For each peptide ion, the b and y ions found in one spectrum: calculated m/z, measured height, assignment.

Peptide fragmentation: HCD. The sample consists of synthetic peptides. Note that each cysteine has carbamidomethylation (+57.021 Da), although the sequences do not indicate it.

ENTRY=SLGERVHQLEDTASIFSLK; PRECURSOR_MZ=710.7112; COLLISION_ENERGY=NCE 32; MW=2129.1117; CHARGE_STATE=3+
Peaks
147.113 [256] y1;
201.123 [257] b2;
258.145 [72] b3;
260.197 [110] y2;
347.229 [217] y3;
454.241 [999] b8²⁺;
494.297 [257] y4;
510.783 [386] b9²⁺;
575.304 [313] b10²⁺;
632.818 [362] b11²⁺;
642.357 [89] b6;
683.341 [127] b12²⁺;
694.413 [98] y6;
762.376 [325] b14²⁺;
765.451 [199] y7;
779.416 [598] b7;
907.474 [126] b8;
965.505 [833] y17²⁺;
981.525 [384] y9;
1110.568 [428] y10;
1223.652 [135] y11
END

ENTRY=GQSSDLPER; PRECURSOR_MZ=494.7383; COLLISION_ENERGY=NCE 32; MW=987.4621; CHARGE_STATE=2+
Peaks
175.119 [115] y1;
186.087 [450] b2;
257.653 [9] y4²⁺;
273.119 [65] b3;
304.162 [23] y2;
358.682 [3] y6²⁺;
401.214 [507] y3;
475.178 [5] b5;
514.298 [458] y4;
588.262 [3] b6;
629.325 [199] y5;
716.357 [310] y6;
803.389 [999] y7
END

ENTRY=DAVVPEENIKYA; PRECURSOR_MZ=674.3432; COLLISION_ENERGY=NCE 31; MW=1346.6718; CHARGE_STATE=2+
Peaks
187.071 [442] b2;
253.118 [69] y2;
286.140 [999] b3;
381.213 [98] y3;
385.208 [76] b4;
482.243 [221] y8²⁺;
494.297 [19] y4;
531.777 [37] y9²⁺;
608.340 [29] y5;
737.383 [40] y6;
854.389 [2] b8;
866.425 [25] y7;
963.478 [523] y8;
967.473 [4] b9;
1062.547 [87] y9;
1161.615 [6] y10
END

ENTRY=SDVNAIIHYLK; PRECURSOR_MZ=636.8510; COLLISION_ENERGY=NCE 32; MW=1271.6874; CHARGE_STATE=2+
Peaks
147.113 [404] y1;
203.066 [773] b2;
260.197 [230] y2;
302.135 [411] b3;
393.747 [24] y6²⁺;
416.178 [197] b4;
423.260 [574] y3;
425.725 [18] b8²⁺;
429.266 [64] y7²⁺;
486.287 [211] y8²⁺;
487.215 [517] b5;
535.821 [231] y9²⁺;
560.319 [945] y4;
593.335 [49] y10²⁺;
600.299 [148] b6;
673.403 [987] y5;
713.383 [119] b7;
786.487 [780] y6;
850.442 [128] b8;
857.524 [722] y7;
971.567 [999] y8;
1013.505 [112] b9;
1070.636 [146] y9;
1126.589 [63] b10;
1185.663 [10] y10
END

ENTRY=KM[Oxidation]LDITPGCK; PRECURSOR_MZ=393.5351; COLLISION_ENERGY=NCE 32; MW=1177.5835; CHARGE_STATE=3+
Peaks
147.113 [207] y1;
195.114 [24] b3²⁺;
231.112 [326] y4²⁺;
252.628 [17] b4²⁺;
276.138 [59] b2;
281.636 [9] y5²⁺;
307.143 [295] y2;
338.178 [18] y6²⁺;
359.694 [20] b6²⁺;
364.165 [420] y3;
389.222 [98] b3;
452.234 [27] y8²⁺;
461.218 [999] y4;
504.249 [414] b4;
562.265 [41] y5;
617.333 [304] b5;
718.380 [9] b6
END

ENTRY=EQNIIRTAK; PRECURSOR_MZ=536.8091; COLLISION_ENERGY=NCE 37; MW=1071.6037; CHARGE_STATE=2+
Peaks
147.113 [999] y1;
258.108 [177] b2;
475.299 [140] y4;
588.383 [464] y5;
701.467 [125] y6;
815.510 [408] y7;
926.505 [108] b8
END

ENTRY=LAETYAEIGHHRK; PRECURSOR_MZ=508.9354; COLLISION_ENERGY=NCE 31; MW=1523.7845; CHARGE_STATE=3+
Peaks
147.113 [45] y1;
185.128 [409] b2;
289.169 [12] y4²⁺;
303.214 [53] y2;
314.171 [52] b3;
317.680 [27] y5²⁺;
374.222 [54] y6²⁺;
415.219 [12] b4;
438.744 [49] y7²⁺;
440.273 [110] y3;
474.262 [197] y8²⁺;
543.267 [33] b10²⁺;
555.794 [293] y9²⁺;
577.332 [62] y4;
606.318 [500] y10²⁺;
634.353 [204] y5;
670.839 [999] y11²⁺;
706.357 [940] y12²⁺;
747.437 [110] y6;
876.480 [87] y7;
947.517 [82] y8;
1110.580 [28] y9
END

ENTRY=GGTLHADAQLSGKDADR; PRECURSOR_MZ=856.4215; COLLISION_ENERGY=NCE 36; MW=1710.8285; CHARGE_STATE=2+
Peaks
175.119 [453] y1;
216.098 [200] b3;
361.183 [588] y3;
466.241 [451] b5;
537.278 [468] b6;
652.305 [188] b7;
692.334 [242] y13²⁺;
748.358 [212] y7;
861.442 [262] y8;
1060.538 [930] y10;
1175.565 [999] y11;
1246.602 [855] y12;
1383.661 [198] y13
END

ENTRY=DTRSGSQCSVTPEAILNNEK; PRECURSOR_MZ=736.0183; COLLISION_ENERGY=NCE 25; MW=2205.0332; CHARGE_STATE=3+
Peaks
147.113 [108] y1;
366.667 [43] b7²⁺;
373.183 [52] b3;
446.683 [58] b8²⁺;
490.199 [98] b9²⁺;
504.241 [152] y4;
514.275 [814] y9²⁺;
517.237 [58] b5;
539.733 [88] b10²⁺;
564.798 [446] y10²⁺;
590.257 [701] b11²⁺;
617.325 [210] y5;
732.327 [108] b7;
738.823 [112] b14²⁺;
801.446 [184] y7;
892.358 [95] b8;
979.390 [167] b9;
1027.542 [999] y9;
1078.458 [223] b10;
1128.589 [375] y10;
1179.506 [350] b11
END

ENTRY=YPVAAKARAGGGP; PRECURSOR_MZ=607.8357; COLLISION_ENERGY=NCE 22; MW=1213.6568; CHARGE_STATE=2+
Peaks
116.071 [52] y1;
261.123 [263] b2;
358.172 [54] y5;
360.192 [258] b3;
428.243 [98] y10²⁺;
431.229 [254] b4;
477.778 [364] y11²⁺;
493.283 [89] b10²⁺;
502.266 [231] b5;
514.273 [121] y6;
521.793 [116] b11²⁺;
526.304 [999] y12²⁺;
550.304 [268] b12²⁺;
585.310 [477] y7;
630.361 [245] b6;
701.398 [74] b7;
713.405 [301] y8;
784.442 [337] y9;
855.480 [455] y10;
857.499 [59] b8;
954.548 [220] y11
END

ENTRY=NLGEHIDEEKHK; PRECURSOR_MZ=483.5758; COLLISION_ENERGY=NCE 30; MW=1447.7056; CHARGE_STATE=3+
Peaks
147.113 [83] y1;
228.134 [103] b2;
284.172 [149] y2;
335.680 [21] y5²⁺;
393.193 [9] y6²⁺;
412.267 [49] y3;
449.735 [12] y7²⁺;
518.265 [272] y8²⁺;
541.309 [26] y4;
551.257 [11] b5;
582.786 [40] y9²⁺;
583.278 [13] b10²⁺;
611.297 [999] y10²⁺;
664.341 [85] b6;
667.839 [182] y11²⁺;
670.352 [48] y5;
785.379 [162] y6;
898.463 [119] y7
END

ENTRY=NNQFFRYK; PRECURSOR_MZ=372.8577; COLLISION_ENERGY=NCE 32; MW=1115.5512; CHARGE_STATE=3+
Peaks
147.113 [187] y1;
229.093 [26] b2;
233.642 [117] y3²⁺;
307.176 [999] y4²⁺;
310.176 [79] y2;
380.711 [203] y5²⁺;
466.277 [166] y3;
613.346 [329] y4;
760.414 [134] y5;
888.473 [9] y6
END

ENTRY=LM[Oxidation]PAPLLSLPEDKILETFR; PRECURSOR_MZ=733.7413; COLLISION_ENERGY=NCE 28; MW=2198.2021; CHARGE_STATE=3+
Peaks
175.119 [4] y1;
261.127 [180] b2;
322.187 [3] y2;
423.235 [5] y3;
429.217 [30] b4;
453.774 [3] y7²⁺;
511.287 [5] y8²⁺;
552.278 [3] y4;
624.335 [30] y10²⁺;
665.362 [10] y5;
680.877 [10] y11²⁺;
724.393 [30] y12²⁺;
778.446 [4] y6;
780.935 [27] y13²⁺;
837.477 [10] y14²⁺;
886.004 [301] y15²⁺;
906.541 [15] y7;
921.522 [38] y16²⁺;
952.554 [3] b9;
970.049 [999] y17²⁺;
1247.663 [108] y10;
1360.747 [9] y11;
1447.779 [26] y12;
1560.863 [9] y13
END